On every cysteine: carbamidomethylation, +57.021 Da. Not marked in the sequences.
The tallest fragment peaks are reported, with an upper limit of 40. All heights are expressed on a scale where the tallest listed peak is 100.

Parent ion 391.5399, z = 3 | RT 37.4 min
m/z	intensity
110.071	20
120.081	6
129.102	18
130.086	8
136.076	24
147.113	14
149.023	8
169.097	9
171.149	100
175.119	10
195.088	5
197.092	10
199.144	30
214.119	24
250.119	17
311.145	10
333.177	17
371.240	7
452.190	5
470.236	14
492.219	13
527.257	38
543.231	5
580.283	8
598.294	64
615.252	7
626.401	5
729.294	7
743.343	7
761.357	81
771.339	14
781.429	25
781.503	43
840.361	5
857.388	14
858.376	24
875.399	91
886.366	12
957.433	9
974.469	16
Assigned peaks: immonium H (110.071); y1-H2O (129.102); y1-NH3 (130.086); immonium Y (136.076); y1 (147.113); a2 (171.149); int GH (195.088); b2 (199.144); int VN (214.119); y3 (333.177); y4 (470.236); y5 (527.257); y6-H2O (580.283); y6 (598.294); y7-H2O (743.343); y7 (761.357); y8-H2O (857.388); y8-NH3 (858.376); y8 (875.399); y9-NH3 (957.433); y9 (974.469)
Match: VVVNYAGHGEK (0.99)
PTMs: none
Calculated mass: 1171.5986 Da
Explained intensity: 74%
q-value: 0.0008
Neutral mass: 1171.598 Da
Residues the ladder does not order: G9-E10

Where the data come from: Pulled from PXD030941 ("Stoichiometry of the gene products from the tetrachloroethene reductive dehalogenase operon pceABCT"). The proteins were cleaved with trypsin. Data were collected on Orbitrap Exploris 480.